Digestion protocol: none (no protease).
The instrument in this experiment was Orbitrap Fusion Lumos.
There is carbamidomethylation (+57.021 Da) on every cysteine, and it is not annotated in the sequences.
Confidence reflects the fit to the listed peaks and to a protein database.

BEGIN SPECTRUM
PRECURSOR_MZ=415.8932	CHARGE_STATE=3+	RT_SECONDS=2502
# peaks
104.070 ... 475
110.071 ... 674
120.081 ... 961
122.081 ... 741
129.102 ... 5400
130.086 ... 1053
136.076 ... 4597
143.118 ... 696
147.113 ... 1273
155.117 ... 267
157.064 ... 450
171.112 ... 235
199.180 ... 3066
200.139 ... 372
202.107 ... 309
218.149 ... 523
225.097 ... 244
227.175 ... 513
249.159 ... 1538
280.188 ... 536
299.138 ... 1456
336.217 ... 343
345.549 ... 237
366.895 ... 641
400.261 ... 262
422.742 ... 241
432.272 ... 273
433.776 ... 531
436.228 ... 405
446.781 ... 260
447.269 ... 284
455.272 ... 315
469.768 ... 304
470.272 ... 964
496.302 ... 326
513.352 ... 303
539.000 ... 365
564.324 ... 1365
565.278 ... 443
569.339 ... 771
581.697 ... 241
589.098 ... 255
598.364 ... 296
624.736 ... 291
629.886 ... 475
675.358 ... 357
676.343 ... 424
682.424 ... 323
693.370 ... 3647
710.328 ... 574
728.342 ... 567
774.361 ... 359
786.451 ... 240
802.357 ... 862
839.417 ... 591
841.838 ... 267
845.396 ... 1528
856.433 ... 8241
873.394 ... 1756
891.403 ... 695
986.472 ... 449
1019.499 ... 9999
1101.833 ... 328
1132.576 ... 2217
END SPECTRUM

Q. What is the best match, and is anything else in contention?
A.
* LLYYSRTMAK, probability 0.99

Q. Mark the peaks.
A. y8 (1019.499); y7 (856.433); y1-H2O (129.102); Imm-Y (136.076); y6 (693.370); a2 (199.180); y9 (1132.576); y1 (147.113); y1-NH3 (130.086); y2 (218.149); b2 (227.175); y6-NH3 (676.343); y2-H2O (200.139); y6-H2O (675.358)